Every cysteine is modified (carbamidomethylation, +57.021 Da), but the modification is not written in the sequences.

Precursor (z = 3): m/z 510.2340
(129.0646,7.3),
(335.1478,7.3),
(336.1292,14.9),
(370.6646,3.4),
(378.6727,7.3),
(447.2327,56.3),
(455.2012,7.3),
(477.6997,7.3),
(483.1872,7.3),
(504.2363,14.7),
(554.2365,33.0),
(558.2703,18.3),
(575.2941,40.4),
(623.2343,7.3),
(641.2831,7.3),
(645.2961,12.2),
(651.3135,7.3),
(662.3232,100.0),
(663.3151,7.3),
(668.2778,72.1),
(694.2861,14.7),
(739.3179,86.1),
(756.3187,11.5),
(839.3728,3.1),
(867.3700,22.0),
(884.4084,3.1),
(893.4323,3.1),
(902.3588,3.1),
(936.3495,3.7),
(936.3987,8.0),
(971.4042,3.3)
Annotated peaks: 447.2327 y4 | 575.2941 y5 | 662.3232 y6 | 336.1292 b3 | 554.2365 b5 | 668.2778 b6 | 739.3179 b7 | 867.3700 b8 | 477.6997 b9(2+) | 558.2703 y5-17 | 645.2961 y6-17 | 936.3987 b9-18 | 504.2363 p-18(3+)
Putative peptide: (-17.03)-QSHFANAQSQGSQR
Estimated confidence: almost certain
Modified residues: cyclisation to pyroglutamate on the N-terminus; Formula: C62H93N23O23; Calculated mass: 1527.6815 Da; Intensity explained: 81%; Protein: Provicilin-like (LOC101510367, A0A1S2XYZ0); Location: 533-546; Taxon: Cicer arietinum; Neutral mass: 1527.680 Da; Order taken from the database: Q1-H3, F4-A5, G11-R14

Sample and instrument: Biological source: Cicer arietinum. Sample details: material: seed; extract: TiO2 phosphopeptide enrichment. Proteins were digested with trypsin. Run on TripleTOF 6600.